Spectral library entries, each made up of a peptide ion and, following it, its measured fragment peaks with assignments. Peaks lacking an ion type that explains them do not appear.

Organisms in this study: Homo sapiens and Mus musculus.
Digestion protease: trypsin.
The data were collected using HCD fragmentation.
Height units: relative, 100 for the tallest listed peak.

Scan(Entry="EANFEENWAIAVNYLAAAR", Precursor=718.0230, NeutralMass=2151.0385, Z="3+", mz=np.array([120.0812,778.4207,948.5320,159.0918,136.0761,877.4874,501.3155,1061.6079,175.1192,388.2307,664.3776,297.1201,102.0553,143.1182,171.1136,185.1279,157.1338,201.0870,315.1285,1091.4438,317.1909,214.1189,173.0934,246.1574,143.0822]), h=np.array([100.0,94.1,82.2,78.2,67.7,57.7,50.6,44.9,44.7,29.6,29.5,28.5,25.2,24.5,24.0,22.2,21.1,19.2,17.2,17.0,16.8,16.1,15.7,15.6,14.7]), assignment=["imm. F","y7","y9","imm. W","imm. Y","y8","y5","y10","y1","y4","y6","b3-H2O","a1","internal AV-CO","internal AV","internal AI","internal AI-CO","b2","b3","b9","y3","internal VN","a2","y2","internal AA"])
Probability: 0.99

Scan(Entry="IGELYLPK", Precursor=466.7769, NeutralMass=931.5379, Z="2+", mz=np.array([244.1659,819.4610,147.1129,129.1026,136.0760,357.2506,171.1129,300.1555,130.0869,463.2196,143.1182,762.4377,226.1548,102.0552,633.3965]), h=np.array([100.0,54.4,41.8,41.7,35.3,31.8,30.1,28.8,22.1,19.9,14.6,14.1,11.7,10.1,9.7]), assignment=["y2","y7","y1","y1-H2O","imm. Y","y3","b2","b3","y1-NH3","internal GELY","a2","y6","y2-H2O","imm. E","y5"])
Probability: 0.99